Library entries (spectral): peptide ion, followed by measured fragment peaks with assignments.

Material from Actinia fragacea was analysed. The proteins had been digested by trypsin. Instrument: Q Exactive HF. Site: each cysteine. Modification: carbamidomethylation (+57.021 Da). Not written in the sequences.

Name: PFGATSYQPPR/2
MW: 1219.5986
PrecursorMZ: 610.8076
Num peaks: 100
101.071 38 Imm-Q
102.055 35
110.071 63
115.086 22
120.081 138 Imm-F
127.086 13
129.066 21 internal-GA
129.102 55
131.081 15
133.043 17
136.075 91 Imm-Y
141.102 14
146.115 14
147.113 40
155.081 26 internal-AT-H2O
157.133 14
159.076 17
169.097 20
173.091 13 internal-AT
175.118 76 y1
177.102 17 internal-FG-CO
185.164 13
187.071 28
201.123 18
205.097 55 internal-FG
210.822 59
217.133 745 a2
223.107 26 internal-SY-CO
223.154 20
232.111 15
234.123 41
245.128 209 b2
251.102 19 internal-SY
251.150 16
254.149 26
255.144 16 y2-NH3
257.124 16
258.145 17
260.106 14
271.086 15
272.070 36
272.171 16 y2
276.134 35 internal-FGA
289.097 29
292.130 13 internal-YQ
293.113 23
302.149 225 b3
309.191 22
316.114 22
334.177 18
343.142 13
345.192 75 a4
351.213 21 y3-H2O
352.196 104 y3-NH3
355.069 17
359.172 17
363.828 14
369.223 261 y3
369.247 20
373.185 76 b4
378.165 18
456.223 38 b5-H2O
474.233 22 b5
479.185 13
479.735 23 y9-H2O++
480.255 18 y4-NH3
488.743 14 y9++
497.282 65 y4
519.287 33
530.254 21
567.264 16
580.305 24
592.261 21
594.291 15
601.800 17 p-H2O++
602.320 17
618.354 17
628.295 13
638.297 30
660.345 111 y5
673.341 19
733.379 18
743.368 30
747.376 222 y6
785.363 44
790.375 16
804.401 17
848.422 371 y7
906.443 13
919.460 145 y8
948.424 35
958.475 74 y9-H2O
959.465 33
970.507 36
976.481 999 y9
977.370 22
1105.542 25 y10-H2O
1123.549 401 y10
1133.534 23
1136.379 14
P(correct): 99%

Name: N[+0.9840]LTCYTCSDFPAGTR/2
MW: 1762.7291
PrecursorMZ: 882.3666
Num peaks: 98
101.071 79
101.620 29
110.071 51
111.336 34
119.081 63
120.081 242 Imm-F
129.094 34
129.102 65
130.086 37
132.793 34
133.043 117 Imm-C(cam)
136.075 94 Imm-Y
140.980 41
154.365 32
159.091 38
169.131 26
175.118 83 y1
183.149 32
187.107 43
199.108 39
200.102 48
201.123 226 a2
211.144 33
227.102 77
229.117 255 b2
243.108 128
244.092 166
257.123 56
261.118 145
262.085 142
276.062 37
284.123 137
284.159 69
296.105 74
312.154 89 b3-H2O
325.187 35
327.166 47 internal-PAGT
329.182 37
330.164 78 b3
332.156 37
333.187 83 y3
334.138 56
347.192 39
355.160 133
372.187 86
373.186 42 y7-H2O++
381.174 67
389.177 54
425.147 83 internal-TCY
427.035 34
448.206 39
460.953 34
461.734 56
464.144 39 internal-TCSD
465.208 35
472.184 91 b4-H2O
483.218 233
484.253 41 y5-NH3
490.194 39 b4
501.276 482 y5
508.184 35
518.213 35
597.254 42
598.244 139
615.270 898
625.260 46
639.281 44
648.344 345 y6
663.561 35
696.364 53
708.781 42 y12-H2O++
728.352 70
763.369 112 y7
825.410 175
841.441 37
850.402 243 y8
936.451 63
985.334 38
1007.547 93
1010.430 416 y9
1035.545 249
1059.538 48
1077.941 137
1099.509 61
1111.480 638 y10
1120.631 529
1148.626 999
1170.537 53
1171.515 59
1274.542 456 y11
1375.721 54
1431.752 48
1434.575 196 y12
1475.781 83
1502.772 128
1528.653 53
1535.601 74
1549.009 40
P(correct): 90%

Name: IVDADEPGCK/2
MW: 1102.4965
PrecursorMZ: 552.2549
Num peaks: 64
101.071 60
105.066 260
110.071 396
116.734 39
120.081 99
129.102 468 y1-H2O
130.086 152 y1-NH3
131.081 62
133.043 212 Imm-C(cam)
136.075 120
143.118 211
147.076 57
147.112 173 y1
157.097 82
159.076 67 internal-DA-CO
171.076 55
171.112 59
173.128 51
175.118 145
178.063 49
185.164 999 a2
187.070 55 internal-DA
187.107 41 internal-VD-CO
190.205 38
213.032 47
213.159 308 b2
215.102 65 internal-VD
220.074 55
234.143 56
239.113 78
248.068 53
249.097 64
257.161 54
267.108 162
302.097 53 internal-DAD
307.142 59 y2
315.111 85 internal-PGC
328.184 50 b3
333.122 63
347.172 46
361.216 53
361.344 44
461.217 928 y4
465.276 58
520.226 66
544.269 60
572.247 136 y5-H2O
590.261 58 y5
593.295 55
602.359 49
690.372 45
700.958 46
705.282 72 y6
707.379 56
776.320 172 y7
782.319 93
817.451 98
836.423 255
855.394 127
873.333 50 y8-H2O
891.349 862 y8
965.458 83
990.414 248 y9
1025.363 53
P(correct): 99%